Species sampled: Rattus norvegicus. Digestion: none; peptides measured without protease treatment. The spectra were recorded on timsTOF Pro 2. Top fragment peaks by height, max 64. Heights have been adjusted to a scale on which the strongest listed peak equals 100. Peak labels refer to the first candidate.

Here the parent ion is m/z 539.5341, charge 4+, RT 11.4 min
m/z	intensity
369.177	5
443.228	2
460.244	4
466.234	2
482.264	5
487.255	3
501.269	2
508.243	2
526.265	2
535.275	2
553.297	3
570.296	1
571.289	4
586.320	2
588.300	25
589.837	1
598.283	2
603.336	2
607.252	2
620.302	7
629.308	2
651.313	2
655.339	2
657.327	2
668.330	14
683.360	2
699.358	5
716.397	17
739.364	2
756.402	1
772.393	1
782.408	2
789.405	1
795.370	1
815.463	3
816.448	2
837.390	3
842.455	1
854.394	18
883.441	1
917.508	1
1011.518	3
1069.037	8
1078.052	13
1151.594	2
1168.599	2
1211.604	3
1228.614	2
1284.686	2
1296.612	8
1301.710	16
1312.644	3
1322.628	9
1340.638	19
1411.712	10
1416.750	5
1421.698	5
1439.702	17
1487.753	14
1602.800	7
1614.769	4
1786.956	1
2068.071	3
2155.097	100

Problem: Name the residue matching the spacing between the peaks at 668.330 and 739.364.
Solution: The gap is 71.034, which matches alanine (A), residue mass 71.037.

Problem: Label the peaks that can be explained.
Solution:
y4 460.244
y5 +Q 588.300
y6 +K 716.397
y7 +V 815.463
y12 1301.710
y13 +D 1416.750
y14 +A 1487.753
y15 +D 1602.800
y17 +IA 1786.956
b3 +RPD 369.177
b4 +I 482.264
b5 +A 553.297
b6 +D 668.330
b7 +A 739.364
b8 +D 854.394
b12^2+ 620.302
b13 +T 1340.638
b14 +V 1439.702
y4-NH3 443.228
y5-H2O 570.296
y5-NH3 571.289
y6-NH3 699.358
y12-NH3 1284.686
b6-NH3 651.313
b13-H2O 1322.628
b14-H2O 1421.698
a13 1312.644
a14 1411.712
p-NH3^4+ 535.275
p^2+ 1078.052
p 2155.097

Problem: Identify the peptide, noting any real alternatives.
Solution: RPDIADADSRAATVKQRPTS
Match confidence: very strong, 99%

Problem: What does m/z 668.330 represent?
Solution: The peak at m/z 668.330 is b6: the first 6 residues (RPDIAD), charge 1+.

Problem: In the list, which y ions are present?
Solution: y4, y5, y6, y7, y12, y13, y14, y15 and y17.